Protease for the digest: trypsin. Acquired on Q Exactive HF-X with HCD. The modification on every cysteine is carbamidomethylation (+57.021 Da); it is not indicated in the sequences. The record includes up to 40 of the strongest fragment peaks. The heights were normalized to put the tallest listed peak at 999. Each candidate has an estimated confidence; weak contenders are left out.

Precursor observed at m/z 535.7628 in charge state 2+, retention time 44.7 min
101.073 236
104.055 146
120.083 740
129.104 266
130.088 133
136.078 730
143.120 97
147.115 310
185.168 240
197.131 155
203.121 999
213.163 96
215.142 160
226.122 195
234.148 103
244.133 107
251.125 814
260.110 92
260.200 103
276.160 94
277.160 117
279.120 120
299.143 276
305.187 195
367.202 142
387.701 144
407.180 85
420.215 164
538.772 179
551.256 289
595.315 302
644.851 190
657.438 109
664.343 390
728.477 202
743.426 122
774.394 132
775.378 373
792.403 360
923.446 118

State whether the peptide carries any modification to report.
Negative.

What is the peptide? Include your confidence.
1) FMQLMDSAK | confident, 99%

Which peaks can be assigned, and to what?
immonium Q at 101.073 | immonium M at 104.055 | immonium F at 120.083 | y1-H2O at 129.104 | y1-NH3 at 130.088 | y1 at 147.115 | a2 at 251.125 | internal MQ at 260.110 | b2 at 279.120 | y3 at 305.187 | y7-H2O(2+) at 387.701 | b3 at 407.180 | y4 at 420.215 | y5 at 551.256 | y6 at 664.343 | y7-H2O at 774.394 | y7-NH3 at 775.378 | y7 at 792.403 | y8 at 923.446

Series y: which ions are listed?
y1, y3, y4, y5, y6, y7 and y8.